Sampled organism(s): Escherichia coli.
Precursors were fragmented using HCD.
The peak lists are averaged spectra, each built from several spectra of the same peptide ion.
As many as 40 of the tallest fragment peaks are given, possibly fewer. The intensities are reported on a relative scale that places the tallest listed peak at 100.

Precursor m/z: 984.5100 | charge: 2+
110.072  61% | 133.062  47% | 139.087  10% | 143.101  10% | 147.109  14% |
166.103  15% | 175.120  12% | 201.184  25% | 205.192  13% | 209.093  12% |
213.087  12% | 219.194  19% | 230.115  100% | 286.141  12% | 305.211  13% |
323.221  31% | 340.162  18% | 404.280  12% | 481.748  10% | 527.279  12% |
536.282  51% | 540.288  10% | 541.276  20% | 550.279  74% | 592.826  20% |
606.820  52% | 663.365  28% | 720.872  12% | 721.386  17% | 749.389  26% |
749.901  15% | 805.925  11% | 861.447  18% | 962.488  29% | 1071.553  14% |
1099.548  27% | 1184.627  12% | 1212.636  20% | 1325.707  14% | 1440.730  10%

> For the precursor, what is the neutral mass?
(m/z − 1.00728) × 2 = 1967.005 Da.

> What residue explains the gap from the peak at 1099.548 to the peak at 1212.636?
The interval measures 113.088 and matches leucine or isoleucine (L/I), residue mass 113.084.

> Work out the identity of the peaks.
y1 +N at 133.06; y2 +P at 230.12; b5 at 861.45; b6 +T at 962.49; b7 +H at 1099.55; b7^2 at 550.28; b8 +L at 1212.64; b8^2 at 606.82; b9 +I at 1325.71; b9^2 at 663.37; b10 +N(deam) at 1440.73; b10^2 at 720.87; b11^2 +G at 749.39; b12^2 +I at 805.93; y2-NH3 at 213.09; y3-H2O at 340.16; b7-H2O^2 at 541.28; a7 at 1071.55; a8 at 1184.63; internal-IN(deam)G at 286.14; imm H at 110.07; cleaved tag at 305.21; b10^2 isotope at 721.39; b11^2 isotope at 749.90

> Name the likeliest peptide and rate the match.
(itraq8)-Q(pyro)PFSNTHLIN(deam)GIQPN
Assignment confidence: 0.99

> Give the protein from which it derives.
NADH-quinone oxidoreductase subunit F (nuoF, P31979), residues 425 to 439.

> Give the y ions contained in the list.
y1 and y2.